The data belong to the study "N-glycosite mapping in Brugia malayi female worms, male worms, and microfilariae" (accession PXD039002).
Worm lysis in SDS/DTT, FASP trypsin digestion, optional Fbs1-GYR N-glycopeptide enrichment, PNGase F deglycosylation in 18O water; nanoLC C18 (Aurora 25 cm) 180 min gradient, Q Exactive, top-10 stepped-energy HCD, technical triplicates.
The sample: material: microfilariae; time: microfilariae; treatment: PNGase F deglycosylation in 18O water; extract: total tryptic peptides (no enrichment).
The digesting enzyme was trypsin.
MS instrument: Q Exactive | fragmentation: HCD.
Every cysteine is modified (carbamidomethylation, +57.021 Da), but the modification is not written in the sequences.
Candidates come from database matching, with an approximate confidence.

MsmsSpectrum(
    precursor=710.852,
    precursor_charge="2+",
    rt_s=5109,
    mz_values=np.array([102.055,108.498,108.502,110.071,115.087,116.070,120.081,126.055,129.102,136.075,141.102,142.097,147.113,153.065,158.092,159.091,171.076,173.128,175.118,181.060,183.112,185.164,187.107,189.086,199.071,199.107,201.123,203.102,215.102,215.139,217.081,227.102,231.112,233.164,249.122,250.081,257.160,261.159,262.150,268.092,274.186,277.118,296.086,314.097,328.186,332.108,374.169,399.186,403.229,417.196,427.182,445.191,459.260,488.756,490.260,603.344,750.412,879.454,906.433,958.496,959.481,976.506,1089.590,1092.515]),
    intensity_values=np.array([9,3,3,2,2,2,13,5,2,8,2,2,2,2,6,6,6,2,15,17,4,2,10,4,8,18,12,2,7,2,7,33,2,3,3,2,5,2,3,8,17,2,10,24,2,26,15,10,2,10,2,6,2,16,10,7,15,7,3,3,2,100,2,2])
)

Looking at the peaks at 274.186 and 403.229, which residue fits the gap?
The two peaks differ by 129.043; this matches glutamate (E), residue mass 129.043.

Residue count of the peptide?
Peptide length = 12 residues.

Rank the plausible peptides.
ESDIPEFISEVR
Est. probability: 99%
Runners-up: none in contention

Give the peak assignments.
{"a(1)": 102.055, "imm(F)": 120.081, "y(1)-NH3": 158.092, "int. IS-CO": 173.128, "y(1)": 175.118, "int. IS-H2O": 183.112, "a(2)": 189.086, "b(2)-H2O": 199.071, "int. PE-CO": 199.107, "int. IS": 201.123, "b(2)": 217.081, "int. PE": 227.102, "int. FI-CO": 233.164, "int. EF-CO": 249.122, "y(2)-NH3": 257.160, "int. FI": 261.159, "y(2)": 274.186, "int. EF": 277.118, "b(3)-H2O": 314.097, "b(3)": 332.108, "int. PEF": 374.169, "y(3)": 403.229, "a(4)": 417.196, "b(4)-H2O": 427.182, "b(4)": 445.191, "y(8)++": 488.756, "y(4)": 490.260, "y(5)": 603.344, "y(6)": 750.412, "y(7)": 879.454, "y(8)-H2O": 958.496, "y(8)-NH3": 959.481, "y(8)": 976.506, "y(9)": 1089.590}